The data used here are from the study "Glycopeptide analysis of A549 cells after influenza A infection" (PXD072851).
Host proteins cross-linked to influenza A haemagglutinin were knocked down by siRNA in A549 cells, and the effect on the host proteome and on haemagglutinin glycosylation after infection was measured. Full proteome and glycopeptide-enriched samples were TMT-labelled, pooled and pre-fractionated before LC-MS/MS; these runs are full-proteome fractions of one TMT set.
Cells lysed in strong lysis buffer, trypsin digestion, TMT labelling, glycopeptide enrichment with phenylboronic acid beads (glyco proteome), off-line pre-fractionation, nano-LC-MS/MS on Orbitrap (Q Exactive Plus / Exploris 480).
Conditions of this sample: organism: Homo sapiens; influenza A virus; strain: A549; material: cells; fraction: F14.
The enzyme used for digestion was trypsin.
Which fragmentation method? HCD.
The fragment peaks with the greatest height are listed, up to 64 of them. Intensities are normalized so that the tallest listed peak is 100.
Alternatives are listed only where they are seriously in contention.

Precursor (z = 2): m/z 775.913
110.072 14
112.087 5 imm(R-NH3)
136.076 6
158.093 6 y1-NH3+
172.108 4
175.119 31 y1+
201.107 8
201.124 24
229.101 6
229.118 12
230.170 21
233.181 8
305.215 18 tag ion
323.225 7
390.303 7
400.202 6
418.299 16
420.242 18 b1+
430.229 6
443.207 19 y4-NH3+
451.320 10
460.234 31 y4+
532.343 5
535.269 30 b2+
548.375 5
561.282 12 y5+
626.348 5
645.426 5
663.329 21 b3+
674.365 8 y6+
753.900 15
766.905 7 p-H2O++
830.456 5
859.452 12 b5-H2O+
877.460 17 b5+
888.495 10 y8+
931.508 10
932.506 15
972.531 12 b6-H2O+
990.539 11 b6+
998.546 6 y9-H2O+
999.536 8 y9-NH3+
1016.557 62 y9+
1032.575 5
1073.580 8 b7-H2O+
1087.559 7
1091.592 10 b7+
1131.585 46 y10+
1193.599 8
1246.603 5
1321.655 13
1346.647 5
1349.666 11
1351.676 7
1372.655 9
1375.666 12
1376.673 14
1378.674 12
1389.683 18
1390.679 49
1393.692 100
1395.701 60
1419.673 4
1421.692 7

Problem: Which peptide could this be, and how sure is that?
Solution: [TMTpro]-DDQLTLTPMGR (confidence 0.99)

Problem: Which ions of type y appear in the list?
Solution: y1, y4, y5, y6, y8, y9 and y10.

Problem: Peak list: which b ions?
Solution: b1, b2, b3, b5, b6 and b7.